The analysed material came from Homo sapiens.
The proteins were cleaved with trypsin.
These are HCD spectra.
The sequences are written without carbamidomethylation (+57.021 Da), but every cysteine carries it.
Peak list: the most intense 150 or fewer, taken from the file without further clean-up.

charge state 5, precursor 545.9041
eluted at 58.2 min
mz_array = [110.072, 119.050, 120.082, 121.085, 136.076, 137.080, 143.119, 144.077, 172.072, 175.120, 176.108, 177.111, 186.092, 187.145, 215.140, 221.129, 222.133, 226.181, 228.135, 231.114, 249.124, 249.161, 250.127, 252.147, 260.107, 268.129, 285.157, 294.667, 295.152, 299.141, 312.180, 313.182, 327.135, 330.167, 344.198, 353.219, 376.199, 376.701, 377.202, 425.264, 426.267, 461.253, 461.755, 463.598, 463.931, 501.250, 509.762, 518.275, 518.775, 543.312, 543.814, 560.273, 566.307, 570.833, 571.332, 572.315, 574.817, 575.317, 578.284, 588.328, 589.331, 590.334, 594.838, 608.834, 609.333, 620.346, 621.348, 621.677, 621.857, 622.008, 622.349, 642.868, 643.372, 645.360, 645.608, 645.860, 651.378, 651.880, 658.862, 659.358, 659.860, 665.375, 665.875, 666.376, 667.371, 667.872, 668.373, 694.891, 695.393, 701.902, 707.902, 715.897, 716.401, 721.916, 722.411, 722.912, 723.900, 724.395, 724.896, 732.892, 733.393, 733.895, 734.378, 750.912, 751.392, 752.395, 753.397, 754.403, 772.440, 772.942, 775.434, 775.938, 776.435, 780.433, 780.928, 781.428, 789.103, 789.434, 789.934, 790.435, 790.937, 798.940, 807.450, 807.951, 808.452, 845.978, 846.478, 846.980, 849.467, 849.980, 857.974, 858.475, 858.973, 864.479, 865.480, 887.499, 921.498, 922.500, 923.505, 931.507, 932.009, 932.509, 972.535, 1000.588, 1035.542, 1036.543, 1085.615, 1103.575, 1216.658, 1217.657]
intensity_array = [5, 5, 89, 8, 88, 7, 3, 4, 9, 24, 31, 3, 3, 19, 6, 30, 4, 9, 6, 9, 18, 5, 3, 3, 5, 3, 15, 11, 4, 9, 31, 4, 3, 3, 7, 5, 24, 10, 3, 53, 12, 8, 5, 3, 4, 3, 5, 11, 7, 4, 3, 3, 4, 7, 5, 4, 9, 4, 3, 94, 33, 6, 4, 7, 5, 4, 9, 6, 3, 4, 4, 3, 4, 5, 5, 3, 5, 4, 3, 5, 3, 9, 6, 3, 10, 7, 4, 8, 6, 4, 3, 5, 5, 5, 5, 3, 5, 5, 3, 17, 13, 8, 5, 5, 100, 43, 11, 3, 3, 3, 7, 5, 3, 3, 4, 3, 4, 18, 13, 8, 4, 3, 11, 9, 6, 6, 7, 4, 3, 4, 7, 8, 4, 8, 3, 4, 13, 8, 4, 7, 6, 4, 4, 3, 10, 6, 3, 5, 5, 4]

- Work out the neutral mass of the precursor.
  The m/z less the proton mass (1.00728), all multiplied by 5, is 2724.484 Da.

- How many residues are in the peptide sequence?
  Its length is 22 residues.

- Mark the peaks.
  y1 +R = 175.120; y2 +H = 312.180; y3 +I = 425.264; y4 +Y = 588.328; y4 2+ = 294.667; y5 +Y = 751.392; y5 2+ = 376.199; y6 +L = 864.479; y7 +G = 921.498; y7 2+ = 461.253; y8 +N = 1035.542; y8 2+ = 518.275; y9 2+ +L = 574.817; b2 +FT = 249.124; b5 +LSE = 578.284; b11 2+ = 667.371; b12 2+ +M = 732.892; b13 2+ +L = 789.434; b14 2+ +L = 845.978; b16 2+ +NG = 931.507; b16 3+ = 621.348; y2-NH3 = 295.152; y8-NH3 2+ = 509.762; y9-NH3 2+ = 566.307; b2-H2O = 231.114; b3-H2O = 344.198; b5-H2O = 560.273; b11-NH3 2+ = 658.862; b13-H2O 2+ = 780.433; b13-NH3 2+ = 780.928; a2 = 221.129; internal NG-CO = 144.077; internal NG = 172.072; internal TL-CO = 187.145; internal TL = 215.140; internal LN = 228.135; internal MQ = 260.107; internal LNG = 285.157; internal YY-CO = 299.141; internal YY = 327.135; internal LSE = 330.167; imm H = 110.072; imm F = 120.082; imm Y = 136.076; imm F M+1 = 121.085; imm Y M+1 = 137.080; a2 M+1 = 222.133; b2 M+1 = 250.127; y2 M+1 = 313.182; y5 2+ M+1 = 376.701; y5 2+ M+2 = 377.202; y3 M+1 = 426.267; y7 2+ M+1 = 461.755; y8 2+ M+1 = 518.775; y9 2+ M+1 = 575.317; y4 M+1 = 589.331; y4 M+2 = 590.334; b16 3+ M+1 = 621.677; b16 3+ M+2 = 622.008; b11-NH3 2+ M+1 = 659.358; b11-NH3 2+ M+2 = 659.860; b11 2+ M+1 = 667.872; b11 2+ M+2 = 668.373; b12 2+ M+1 = 733.393; b12 2+ M+2 = 733.895; y5 M+1 = 752.395; y5 M+2 = 753.397; y5 M+3 = 754.403; b13-NH3 2+ M+1 = 781.428; b13 2+ M+1 = 789.934; b13 2+ M+2 = 790.435; b13 2+ M+3 = 790.937; b14 2+ M+1 = 846.478; b14 2+ M+2 = 846.980; y6 M+1 = 865.480; y7 M+1 = 922.500; y7 M+2 = 923.505; b16 2+ M+1 = 932.009; b16 2+ M+2 = 932.509; y8 M+1 = 1036.543

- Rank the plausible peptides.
  FTLSEIKRVMQMLLNGLYYIHR, probability 0.90